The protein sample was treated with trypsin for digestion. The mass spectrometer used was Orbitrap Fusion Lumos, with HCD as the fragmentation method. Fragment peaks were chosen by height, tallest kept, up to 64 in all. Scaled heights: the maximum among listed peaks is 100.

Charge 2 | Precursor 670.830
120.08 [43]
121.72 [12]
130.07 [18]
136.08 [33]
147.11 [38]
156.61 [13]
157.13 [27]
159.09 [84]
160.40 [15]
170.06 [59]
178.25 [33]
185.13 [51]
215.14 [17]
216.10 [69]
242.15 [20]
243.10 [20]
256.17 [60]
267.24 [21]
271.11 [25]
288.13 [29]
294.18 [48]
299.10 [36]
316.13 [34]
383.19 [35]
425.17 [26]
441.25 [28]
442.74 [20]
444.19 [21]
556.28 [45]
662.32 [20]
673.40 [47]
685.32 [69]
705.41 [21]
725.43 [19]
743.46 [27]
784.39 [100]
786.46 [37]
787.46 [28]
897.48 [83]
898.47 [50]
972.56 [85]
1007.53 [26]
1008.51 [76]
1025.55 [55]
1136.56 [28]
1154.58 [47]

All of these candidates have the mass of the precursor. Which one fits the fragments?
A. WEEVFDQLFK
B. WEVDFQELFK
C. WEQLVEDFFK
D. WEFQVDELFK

C

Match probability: 0.99
Peak labels: 120.08: F immonium; 147.11: y1; 159.09: W immonium; 242.15: internal-QL; 288.13: a2; 294.18: y2; 316.13: b2; 441.25: y3; 444.19: b3; 556.28: y4; 662.32: prec-NH3(2+); 685.32: y5; 784.39: y6; 897.48: y7; 1007.53: y8-H2O; 1008.51: y8-NH3; 1025.55: y8; 1136.56: y9-H2O; 1154.58: y9